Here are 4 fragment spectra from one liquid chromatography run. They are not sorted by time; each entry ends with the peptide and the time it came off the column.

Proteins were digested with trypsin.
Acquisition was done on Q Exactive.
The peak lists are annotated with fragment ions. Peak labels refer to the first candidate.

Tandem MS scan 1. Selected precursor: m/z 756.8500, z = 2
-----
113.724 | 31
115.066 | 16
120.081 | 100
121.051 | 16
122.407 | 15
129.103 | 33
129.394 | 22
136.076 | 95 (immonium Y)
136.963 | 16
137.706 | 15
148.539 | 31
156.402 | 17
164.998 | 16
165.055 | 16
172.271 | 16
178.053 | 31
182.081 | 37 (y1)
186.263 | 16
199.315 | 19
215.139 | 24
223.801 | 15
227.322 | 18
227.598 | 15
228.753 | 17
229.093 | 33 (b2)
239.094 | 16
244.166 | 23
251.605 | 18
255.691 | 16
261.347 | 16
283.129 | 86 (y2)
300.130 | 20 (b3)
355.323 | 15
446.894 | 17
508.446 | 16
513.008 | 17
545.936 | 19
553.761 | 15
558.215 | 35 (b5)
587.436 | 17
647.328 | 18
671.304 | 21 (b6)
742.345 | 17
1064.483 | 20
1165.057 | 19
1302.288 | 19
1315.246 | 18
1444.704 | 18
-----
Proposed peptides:
- NNAEEIVSEMLTY [0.99]
tR = 103.5 min

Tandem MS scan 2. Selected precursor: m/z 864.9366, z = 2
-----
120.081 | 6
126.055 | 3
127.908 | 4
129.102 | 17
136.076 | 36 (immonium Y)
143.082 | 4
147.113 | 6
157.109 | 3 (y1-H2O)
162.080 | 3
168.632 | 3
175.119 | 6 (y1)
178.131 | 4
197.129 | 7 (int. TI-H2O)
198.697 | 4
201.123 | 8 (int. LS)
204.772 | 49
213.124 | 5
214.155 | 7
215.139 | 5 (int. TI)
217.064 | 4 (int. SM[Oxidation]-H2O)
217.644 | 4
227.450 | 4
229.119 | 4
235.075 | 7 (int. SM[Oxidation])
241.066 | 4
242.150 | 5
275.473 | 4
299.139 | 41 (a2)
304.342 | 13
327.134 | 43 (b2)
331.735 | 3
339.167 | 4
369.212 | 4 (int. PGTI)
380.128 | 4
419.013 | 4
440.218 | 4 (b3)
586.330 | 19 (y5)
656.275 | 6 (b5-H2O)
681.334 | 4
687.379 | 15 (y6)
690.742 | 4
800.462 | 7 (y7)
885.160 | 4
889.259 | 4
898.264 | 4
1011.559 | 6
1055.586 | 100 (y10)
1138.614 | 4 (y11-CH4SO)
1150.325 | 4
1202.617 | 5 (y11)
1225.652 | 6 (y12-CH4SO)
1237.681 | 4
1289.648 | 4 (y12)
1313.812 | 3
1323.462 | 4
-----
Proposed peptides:
- YYLSM[Oxidation]PGTITPQSVR [0.99]
tR = 61.7 min

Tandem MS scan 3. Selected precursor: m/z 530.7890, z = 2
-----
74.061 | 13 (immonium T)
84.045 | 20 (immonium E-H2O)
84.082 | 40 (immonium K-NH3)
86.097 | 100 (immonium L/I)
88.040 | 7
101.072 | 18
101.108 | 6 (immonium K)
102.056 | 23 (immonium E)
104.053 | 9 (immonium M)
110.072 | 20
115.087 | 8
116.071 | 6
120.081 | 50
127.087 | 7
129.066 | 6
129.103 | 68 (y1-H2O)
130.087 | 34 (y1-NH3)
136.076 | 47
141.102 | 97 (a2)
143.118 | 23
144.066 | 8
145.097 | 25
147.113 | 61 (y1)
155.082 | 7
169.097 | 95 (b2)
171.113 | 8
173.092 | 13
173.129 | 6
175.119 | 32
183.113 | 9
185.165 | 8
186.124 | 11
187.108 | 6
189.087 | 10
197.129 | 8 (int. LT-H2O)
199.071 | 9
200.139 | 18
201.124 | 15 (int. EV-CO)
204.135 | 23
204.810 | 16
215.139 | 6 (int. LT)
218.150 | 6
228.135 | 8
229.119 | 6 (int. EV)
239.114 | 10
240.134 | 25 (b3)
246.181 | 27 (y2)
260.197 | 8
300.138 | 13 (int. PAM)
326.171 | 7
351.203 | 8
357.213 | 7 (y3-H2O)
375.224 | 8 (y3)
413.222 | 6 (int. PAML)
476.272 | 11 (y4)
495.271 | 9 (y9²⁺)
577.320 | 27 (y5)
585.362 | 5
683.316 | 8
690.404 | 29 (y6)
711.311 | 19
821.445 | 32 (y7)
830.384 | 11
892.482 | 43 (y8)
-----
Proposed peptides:
- APAMLTTEVK [0.99]
tR = 48.5 min

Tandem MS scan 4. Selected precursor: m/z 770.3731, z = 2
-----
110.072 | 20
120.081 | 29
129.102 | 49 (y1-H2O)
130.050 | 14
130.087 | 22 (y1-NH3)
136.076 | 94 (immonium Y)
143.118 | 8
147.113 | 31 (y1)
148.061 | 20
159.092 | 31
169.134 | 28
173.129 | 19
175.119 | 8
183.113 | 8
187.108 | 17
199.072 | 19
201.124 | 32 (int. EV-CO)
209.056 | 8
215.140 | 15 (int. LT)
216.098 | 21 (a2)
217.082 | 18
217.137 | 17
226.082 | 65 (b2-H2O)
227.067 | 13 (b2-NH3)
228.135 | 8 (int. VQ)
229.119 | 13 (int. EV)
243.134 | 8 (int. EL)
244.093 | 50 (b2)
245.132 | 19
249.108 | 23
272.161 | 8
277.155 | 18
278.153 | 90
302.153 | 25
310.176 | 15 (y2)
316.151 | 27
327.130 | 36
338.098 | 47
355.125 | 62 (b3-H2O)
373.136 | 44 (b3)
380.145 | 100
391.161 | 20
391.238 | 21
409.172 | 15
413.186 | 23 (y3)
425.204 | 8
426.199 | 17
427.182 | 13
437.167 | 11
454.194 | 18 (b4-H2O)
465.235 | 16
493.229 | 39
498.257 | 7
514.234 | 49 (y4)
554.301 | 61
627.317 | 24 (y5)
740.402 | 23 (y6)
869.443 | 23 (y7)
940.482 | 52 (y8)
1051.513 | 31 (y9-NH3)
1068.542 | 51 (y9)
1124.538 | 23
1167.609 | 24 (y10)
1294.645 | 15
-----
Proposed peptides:
- ENEVQAELLTCYK [0.99]
tR = 74.2 min